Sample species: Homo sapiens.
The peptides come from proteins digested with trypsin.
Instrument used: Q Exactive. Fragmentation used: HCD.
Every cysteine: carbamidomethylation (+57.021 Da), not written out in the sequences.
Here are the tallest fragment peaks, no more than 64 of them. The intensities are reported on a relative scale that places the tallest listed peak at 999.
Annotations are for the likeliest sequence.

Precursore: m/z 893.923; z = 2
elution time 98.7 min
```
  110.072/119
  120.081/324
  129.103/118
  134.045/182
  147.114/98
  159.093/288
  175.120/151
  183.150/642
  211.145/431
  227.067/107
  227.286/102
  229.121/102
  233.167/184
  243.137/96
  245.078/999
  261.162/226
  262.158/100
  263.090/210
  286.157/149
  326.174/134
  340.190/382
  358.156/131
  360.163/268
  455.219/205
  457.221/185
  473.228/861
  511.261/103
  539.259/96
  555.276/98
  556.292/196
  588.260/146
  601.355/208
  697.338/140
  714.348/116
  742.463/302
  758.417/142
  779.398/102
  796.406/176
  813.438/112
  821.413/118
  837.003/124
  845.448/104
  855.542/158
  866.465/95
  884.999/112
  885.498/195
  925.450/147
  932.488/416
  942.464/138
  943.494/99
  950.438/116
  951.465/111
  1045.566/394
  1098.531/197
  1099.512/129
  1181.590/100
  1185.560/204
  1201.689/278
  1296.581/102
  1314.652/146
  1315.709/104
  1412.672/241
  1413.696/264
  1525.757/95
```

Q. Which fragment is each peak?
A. {"134.05": "y1 +D", "263.09": "y2 +E", "473.23": "y4 +PI", "588.26": "y5 +D", "286.16": "b2 +VW", "457.22": "b4 +GN", "556.29": "b5 +V", "714.35": "b7 +GT", "813.44": "b8 +V", "942.46": "b9 +E", "245.08": "y2-18", "358.16": "y3-18", "455.22": "y4-18", "539.26": "b5-17", "697.34": "b7-17", "796.41": "b8-17", "925.45": "b9-17", "1181.59": "b11-18", "1296.58": "b12-18", "326.17": "internal DPI", "340.19": "internal PIE", "159.09": "imm W"}

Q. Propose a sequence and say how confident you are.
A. VWGNVGTVEWADPIED
How sure: near certain, 99%

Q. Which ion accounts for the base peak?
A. The m/z 245.078 peak is y2-18, meaning the last 2 residues (ED), charge 1+ after loss of water.